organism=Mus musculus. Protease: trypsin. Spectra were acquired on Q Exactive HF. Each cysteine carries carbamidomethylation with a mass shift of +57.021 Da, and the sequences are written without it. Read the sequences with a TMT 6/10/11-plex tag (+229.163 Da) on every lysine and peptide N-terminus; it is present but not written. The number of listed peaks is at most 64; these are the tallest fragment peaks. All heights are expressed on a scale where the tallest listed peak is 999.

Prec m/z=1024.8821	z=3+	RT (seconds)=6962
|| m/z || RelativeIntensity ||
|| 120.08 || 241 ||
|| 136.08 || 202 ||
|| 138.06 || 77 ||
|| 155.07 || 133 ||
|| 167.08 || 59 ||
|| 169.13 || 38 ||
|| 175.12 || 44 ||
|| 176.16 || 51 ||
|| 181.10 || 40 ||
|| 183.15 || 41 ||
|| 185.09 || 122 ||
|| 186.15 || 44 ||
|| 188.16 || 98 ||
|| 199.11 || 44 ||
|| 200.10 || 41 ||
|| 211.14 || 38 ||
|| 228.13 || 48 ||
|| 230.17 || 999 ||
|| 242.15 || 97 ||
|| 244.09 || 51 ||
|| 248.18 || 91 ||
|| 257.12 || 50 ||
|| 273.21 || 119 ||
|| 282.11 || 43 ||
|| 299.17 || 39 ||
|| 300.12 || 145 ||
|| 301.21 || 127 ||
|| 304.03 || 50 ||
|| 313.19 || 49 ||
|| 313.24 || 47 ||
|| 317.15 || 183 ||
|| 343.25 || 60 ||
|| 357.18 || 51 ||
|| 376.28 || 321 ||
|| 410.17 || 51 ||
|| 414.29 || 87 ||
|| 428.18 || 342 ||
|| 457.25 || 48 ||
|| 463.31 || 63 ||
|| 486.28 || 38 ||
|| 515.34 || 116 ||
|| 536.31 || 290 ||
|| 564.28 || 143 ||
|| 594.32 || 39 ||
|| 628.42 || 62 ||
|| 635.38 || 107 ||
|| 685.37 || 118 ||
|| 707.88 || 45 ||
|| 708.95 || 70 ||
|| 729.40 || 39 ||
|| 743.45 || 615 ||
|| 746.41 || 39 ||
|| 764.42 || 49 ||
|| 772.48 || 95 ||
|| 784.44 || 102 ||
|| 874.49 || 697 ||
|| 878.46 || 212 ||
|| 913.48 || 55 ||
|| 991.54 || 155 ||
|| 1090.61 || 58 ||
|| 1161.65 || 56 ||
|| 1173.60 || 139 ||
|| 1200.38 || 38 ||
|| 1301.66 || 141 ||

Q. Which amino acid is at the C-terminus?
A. Lysine (K).

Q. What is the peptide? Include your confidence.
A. IATLDMPSDQIAANLQAVINEVCK (confidence 0.90)

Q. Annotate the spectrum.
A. y1 +K = 376.28, y2 +C = 536.31, y3 +V = 635.38, y4 +E = 764.42, y5 +N = 878.46, y6 +I = 991.54, y7 +V = 1090.61, y8 +A = 1161.65, b1 +I = 343.25, b2 +A = 414.29, b3 +T = 515.34, b4 +L = 628.42, b5 +D = 743.45, b6 +M = 874.49, b9 +PSD = 1173.60, b10 +Q = 1301.66, y4-18 = 746.41, internal PS-18 = 167.08, internal PS = 185.09, internal QA = 200.10, internal NL = 228.13, internal QI = 242.15, internal DQ = 244.09, internal AAN = 257.12, internal PSD-18 = 282.11, internal ANL = 299.17, internal PSD = 300.12, internal QIA = 313.19, internal DQI = 357.18, internal PSDQ = 428.18, whole tag = 230.17

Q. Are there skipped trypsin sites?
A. No missed cleavages.